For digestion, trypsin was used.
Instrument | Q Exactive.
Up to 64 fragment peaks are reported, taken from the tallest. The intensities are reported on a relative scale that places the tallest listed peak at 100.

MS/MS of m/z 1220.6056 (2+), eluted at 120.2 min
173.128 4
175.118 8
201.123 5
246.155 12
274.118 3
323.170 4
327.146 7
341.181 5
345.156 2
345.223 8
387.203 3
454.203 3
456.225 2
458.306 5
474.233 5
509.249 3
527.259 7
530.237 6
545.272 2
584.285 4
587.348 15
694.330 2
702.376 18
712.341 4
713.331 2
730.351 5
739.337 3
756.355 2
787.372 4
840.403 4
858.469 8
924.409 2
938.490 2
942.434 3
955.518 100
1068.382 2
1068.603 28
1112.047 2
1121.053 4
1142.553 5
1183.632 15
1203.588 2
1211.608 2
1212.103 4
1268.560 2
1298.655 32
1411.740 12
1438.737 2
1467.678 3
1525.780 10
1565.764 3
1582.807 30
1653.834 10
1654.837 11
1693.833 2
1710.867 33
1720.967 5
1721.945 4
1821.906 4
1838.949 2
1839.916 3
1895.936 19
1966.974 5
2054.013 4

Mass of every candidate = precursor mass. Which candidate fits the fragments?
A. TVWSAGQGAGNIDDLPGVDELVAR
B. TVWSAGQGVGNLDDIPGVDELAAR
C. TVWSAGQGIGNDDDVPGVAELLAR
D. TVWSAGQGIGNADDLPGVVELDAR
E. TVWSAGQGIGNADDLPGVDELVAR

Answer: A
b and y ions matched in the spectrum: 26 for A, 14 for B, 14 for C, 21 for D and 24 for E.

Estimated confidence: 0.99
Fragment matches: 175.12 (y1), 246.16 (y2), 345.22 (y3), 458.31 (y4), 587.35 (y5), 702.38 (y6), 858.47 (y8), 955.52 (y9), 1068.60 (y10), 1183.63 (y11), 1298.66 (y12), 1411.74 (y13), 1525.78 (y14), 1582.81 (y15), 1653.83 (y16), 1710.87 (y17), 1895.94 (y19), 1966.97 (y20), 2054.01 (y21), 201.12 (b2), 387.20 (b3), 474.23 (b4), 545.27 (b5), 730.35 (b7), 787.37 (b8), 1142.55 (b12), 938.49 (y9-17), 1565.76 (y15-17), 1693.83 (y17-17), 1821.91 (y18-17), 1112.05 (y22-17^2+), 456.23 (b4-18), 527.26 (b5-18), 584.29 (b6-18), 712.34 (b7-18), 713.33 (b7-17), 840.40 (b9-18), 1467.68 (b15-18), 173.13 (a2), 1211.61 (parent-18^2+), 1212.10 (parent-17^2+), 274.12 (int WS), 327.15 (int WSA-18), 345.16 (int WSA), 1654.84 (y16 isotope)